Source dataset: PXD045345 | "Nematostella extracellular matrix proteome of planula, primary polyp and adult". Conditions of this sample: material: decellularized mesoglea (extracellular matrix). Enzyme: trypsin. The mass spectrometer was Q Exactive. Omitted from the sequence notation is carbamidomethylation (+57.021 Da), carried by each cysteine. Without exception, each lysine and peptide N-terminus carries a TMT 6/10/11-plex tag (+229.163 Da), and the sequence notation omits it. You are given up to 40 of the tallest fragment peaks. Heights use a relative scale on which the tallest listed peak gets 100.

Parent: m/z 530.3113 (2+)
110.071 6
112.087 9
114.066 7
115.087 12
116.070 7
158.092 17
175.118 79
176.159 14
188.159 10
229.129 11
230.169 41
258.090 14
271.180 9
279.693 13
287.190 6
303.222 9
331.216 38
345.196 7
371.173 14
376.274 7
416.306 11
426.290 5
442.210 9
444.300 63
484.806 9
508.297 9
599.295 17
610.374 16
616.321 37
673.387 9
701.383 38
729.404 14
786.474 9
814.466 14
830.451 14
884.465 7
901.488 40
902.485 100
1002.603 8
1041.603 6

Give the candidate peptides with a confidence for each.
TIPCLAR
How sure: 99%

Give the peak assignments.
y1 +R 175.118, y5 616.321, y6 +I 729.404, b1 +T 331.216, b2 +I 444.300, b4 +PC 701.383, b5 +L 814.466, y1-17 158.092, y2-17 229.129, y5-17 599.295, b2-18 426.290, a1 303.222, a2 416.306, a4 673.387, a5 786.474, int. PC 258.090, int. IPC 371.173, int. PCLA 442.210, imm(R-17) 112.087, cleaved tag 230.169

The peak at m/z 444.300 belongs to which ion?
m/z 444.300: b2, the first 2 residues (TI), charge 1+.

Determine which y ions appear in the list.
y1, y5 and y6.

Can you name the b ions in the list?
b1, b2, b4 and b5.

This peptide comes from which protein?
Ras-GAP domain-containing protein (NEMVEDRAFT_v1g97999, A7RYQ9), residues 360 to 366.